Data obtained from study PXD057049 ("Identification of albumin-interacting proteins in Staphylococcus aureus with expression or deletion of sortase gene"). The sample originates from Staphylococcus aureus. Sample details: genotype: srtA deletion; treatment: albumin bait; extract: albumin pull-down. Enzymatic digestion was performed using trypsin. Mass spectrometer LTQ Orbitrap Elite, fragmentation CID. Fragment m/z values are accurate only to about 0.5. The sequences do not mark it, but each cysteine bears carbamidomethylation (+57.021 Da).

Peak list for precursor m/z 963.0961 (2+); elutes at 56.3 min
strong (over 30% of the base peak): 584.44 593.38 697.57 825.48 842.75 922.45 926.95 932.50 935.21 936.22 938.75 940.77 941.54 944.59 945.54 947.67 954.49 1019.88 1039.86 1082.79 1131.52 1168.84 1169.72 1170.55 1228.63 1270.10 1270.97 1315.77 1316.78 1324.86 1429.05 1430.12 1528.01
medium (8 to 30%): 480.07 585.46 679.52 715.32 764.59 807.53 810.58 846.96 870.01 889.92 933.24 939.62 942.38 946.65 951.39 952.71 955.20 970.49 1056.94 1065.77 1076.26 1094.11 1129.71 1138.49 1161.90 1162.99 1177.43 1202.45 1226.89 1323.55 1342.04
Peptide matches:
* QLGVVLFETLQLPVIKK (99%)
Theoretical neutral mass: 1924.1761 Da | Mass error: +0.8 ppm | Share of listed intensity explained: 40% | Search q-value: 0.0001 | Measured neutral mass: 1924.178 Da
Peak identities: 584.44 is y5, 585.46 is y5 isotope, 593.38 is b6-NH3, 679.52 is y6-H2O, 697.57 is y6, 715.32 is y12^2, 764.59 is y13^2, 807.53 is y7-H2O, 825.48 is y7, 842.75 is y15^2, 938.75 is y8, 939.62 is y8 isotope, 954.49 is precursor-H2O^2, 970.49 is b9-NH3, 1039.86 is y9, 1168.84 is y10, 1228.63 is b11, 1315.77 is y11, 1316.78 is y11 isotope, 1342.04 is b12, 1429.05 is y12, 1430.12 is y12 isotope, 1528.01 is y13